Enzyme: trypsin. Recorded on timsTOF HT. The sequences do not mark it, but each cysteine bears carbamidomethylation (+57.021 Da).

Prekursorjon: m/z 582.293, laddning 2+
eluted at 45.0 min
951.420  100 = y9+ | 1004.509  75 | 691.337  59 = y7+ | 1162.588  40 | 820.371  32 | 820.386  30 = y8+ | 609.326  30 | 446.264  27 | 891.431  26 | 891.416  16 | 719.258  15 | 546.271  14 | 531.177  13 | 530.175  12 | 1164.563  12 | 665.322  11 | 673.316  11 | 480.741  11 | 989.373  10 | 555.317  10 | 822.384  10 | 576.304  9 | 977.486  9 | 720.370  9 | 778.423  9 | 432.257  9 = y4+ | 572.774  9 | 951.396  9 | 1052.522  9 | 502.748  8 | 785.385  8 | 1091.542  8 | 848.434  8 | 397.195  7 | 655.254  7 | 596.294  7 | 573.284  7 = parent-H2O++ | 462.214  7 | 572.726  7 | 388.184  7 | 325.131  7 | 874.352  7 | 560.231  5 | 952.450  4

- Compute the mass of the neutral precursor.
  By the relation M = (m/z − 1.00728) × 2, M is 1162.571 Da.

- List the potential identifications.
  LVMEN[Deamidated]GSGLSR - 0.98

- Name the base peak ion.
  The peak at m/z 951.420 is y9+: the last 9 residues (MENGSGLSR), charge 1+.

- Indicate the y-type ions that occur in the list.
  y4, y7, y8 and y9.

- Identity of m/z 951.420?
  You are looking at y9+ at m/z 951.420, which corresponds to the last 9 residues (MENGSGLSR), charge 1+.

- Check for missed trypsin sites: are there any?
  No, none.